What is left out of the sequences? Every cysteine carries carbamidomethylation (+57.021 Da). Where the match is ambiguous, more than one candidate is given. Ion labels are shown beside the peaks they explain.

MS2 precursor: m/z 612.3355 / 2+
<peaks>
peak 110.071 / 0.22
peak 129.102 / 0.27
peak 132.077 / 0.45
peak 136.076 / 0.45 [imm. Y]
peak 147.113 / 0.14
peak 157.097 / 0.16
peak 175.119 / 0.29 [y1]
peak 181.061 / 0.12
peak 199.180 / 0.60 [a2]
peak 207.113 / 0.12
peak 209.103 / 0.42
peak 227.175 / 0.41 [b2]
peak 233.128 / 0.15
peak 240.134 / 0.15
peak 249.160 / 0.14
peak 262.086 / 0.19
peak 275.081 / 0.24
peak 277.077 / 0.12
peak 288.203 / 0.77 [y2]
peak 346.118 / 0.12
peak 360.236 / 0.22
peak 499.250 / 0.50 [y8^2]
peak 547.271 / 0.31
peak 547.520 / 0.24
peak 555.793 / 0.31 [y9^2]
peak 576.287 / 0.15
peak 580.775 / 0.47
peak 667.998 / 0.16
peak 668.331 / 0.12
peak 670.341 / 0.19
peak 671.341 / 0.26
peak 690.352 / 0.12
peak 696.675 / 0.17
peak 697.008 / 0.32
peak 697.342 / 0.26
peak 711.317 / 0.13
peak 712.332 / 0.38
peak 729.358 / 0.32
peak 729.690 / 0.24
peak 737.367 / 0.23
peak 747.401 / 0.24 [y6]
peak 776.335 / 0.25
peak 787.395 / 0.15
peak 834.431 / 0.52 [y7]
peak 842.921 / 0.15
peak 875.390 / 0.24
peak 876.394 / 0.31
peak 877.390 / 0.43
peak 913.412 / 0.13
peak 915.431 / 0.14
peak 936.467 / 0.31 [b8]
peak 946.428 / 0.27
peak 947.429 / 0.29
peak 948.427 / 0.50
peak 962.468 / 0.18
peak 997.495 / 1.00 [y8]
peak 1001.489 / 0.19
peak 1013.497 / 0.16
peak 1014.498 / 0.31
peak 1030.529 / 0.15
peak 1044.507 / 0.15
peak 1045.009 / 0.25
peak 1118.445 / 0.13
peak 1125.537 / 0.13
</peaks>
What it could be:
1. ILYSTDKDLR - 99%
Modified residues: none | Molecular formula: C54H90N14O18 | Intensity explained: 31% | Bonds covered: 6 of 9

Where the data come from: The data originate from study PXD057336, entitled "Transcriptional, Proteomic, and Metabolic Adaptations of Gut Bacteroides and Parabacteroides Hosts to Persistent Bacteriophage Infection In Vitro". The protein sample was treated with trypsin for digestion. Spectra from Orbitrap Exploris 480, fragmentation method HCD.